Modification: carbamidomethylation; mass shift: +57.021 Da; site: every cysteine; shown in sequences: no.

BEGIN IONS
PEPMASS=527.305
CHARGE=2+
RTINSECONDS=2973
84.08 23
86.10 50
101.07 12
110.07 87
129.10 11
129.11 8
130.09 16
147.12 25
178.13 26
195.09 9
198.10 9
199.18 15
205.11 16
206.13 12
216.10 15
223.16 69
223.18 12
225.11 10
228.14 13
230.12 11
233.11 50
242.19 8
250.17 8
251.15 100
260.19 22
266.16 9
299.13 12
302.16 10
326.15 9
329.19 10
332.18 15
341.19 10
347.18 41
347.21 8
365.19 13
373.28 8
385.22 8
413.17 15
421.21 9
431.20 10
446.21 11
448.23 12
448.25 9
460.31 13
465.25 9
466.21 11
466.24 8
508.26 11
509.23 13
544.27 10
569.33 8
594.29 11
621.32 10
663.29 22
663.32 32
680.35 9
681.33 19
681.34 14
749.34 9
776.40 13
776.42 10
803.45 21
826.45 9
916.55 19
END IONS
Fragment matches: y1 +K 147.12, y2 +I 260.19, y3 +L 373.28, y7 803.45, y8 +L 916.55, b2 +HL 251.15, b6 681.33, y1-H2O 129.10, y1-NH3 130.09, y6-NH3++ 329.19, b6-H2O 663.32, b7-H2O 776.40, a2 223.16
Match: HLEVSDLIK (confidence 0.98)
Modified residues: none
Cleavages seen: 5 of 8

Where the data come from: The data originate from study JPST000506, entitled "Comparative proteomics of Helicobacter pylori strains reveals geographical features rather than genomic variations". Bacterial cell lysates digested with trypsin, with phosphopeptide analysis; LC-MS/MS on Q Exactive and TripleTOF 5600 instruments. Experimental condition: organism: Helicobacter pylori. enzyme=trypsin.